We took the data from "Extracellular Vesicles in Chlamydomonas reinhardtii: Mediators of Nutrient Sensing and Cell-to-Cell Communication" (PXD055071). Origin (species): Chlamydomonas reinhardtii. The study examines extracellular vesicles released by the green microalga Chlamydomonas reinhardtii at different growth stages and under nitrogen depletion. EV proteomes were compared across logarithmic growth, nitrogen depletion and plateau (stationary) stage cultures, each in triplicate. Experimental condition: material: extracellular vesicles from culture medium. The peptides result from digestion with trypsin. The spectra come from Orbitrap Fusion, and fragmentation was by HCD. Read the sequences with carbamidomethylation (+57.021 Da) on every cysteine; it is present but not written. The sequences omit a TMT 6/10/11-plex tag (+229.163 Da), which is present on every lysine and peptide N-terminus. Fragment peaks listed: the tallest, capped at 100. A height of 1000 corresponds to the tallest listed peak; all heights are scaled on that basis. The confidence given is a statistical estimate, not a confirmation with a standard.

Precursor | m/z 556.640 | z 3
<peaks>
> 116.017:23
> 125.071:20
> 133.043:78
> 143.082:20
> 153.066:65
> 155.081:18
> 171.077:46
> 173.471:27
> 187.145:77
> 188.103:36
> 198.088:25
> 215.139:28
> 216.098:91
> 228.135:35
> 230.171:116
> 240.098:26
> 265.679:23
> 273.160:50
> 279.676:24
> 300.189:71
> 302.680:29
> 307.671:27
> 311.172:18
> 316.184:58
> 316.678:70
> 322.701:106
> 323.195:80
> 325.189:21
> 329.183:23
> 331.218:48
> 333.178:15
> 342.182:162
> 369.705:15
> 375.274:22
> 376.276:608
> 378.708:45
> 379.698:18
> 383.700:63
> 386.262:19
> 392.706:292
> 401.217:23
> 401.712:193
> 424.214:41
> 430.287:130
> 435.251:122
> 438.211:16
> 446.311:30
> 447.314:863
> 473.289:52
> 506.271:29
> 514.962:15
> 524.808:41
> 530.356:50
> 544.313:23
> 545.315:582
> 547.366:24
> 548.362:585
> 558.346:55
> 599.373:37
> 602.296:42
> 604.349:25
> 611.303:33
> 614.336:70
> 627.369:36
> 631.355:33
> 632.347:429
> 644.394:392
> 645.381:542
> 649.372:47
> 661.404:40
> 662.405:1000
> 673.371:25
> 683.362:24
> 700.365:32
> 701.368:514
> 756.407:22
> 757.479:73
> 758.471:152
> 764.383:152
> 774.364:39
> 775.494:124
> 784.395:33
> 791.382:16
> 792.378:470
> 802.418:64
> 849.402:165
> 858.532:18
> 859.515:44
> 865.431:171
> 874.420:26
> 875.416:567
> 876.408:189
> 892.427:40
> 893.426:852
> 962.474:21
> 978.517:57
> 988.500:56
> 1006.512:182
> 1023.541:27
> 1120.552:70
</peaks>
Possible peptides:
1. TVDSCTLNTAK (99%)
Modified residues: only the fixed ones; Explained intensity: 72%; Bond coverage: 10 of 10; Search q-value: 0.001; Observed mass: 1666.898 Da; Stretches of unproven order: none
Interpreted peaks: 133.043 = imm C(cam) | 187.145 = int TL-CO | 188.103 = int NT-CO | 198.088 = int NT-H2O | 215.139 = int TL | 216.098 = int NT | 228.135 = int LN | 230.171 = intact tag | 265.679 = y3-H2O++ | 311.172 = int TLN-H2O | 322.701 = y4-H2O++ | 323.195 = y4-NH3++ | 329.183 = int TLN | 331.218 = b1 | 376.276 = y1 | 430.287 = b2 | 447.314 = y2 | 530.356 = y3-H2O | 545.315 = b3 | 548.362 = y3 | 604.349 = a4 | 611.303 = y9-NH3++ | 614.336 = b4-H2O | 632.347 = b4 | 644.394 = y4-H2O | 645.381 = y4-NH3 | 662.405 = y4 | 757.479 = y5-H2O | 764.383 = a5 | 774.364 = b5-H2O | 775.494 = y5 | 792.378 = b5 | 858.532 = y6-H2O | 859.515 = y6-NH3 | 865.431 = a6 | 875.416 = b6-H2O | 893.426 = b6 | 978.517 = a7 | 988.500 = b7-H2O | 1006.512 = b7 | 1120.552 = b8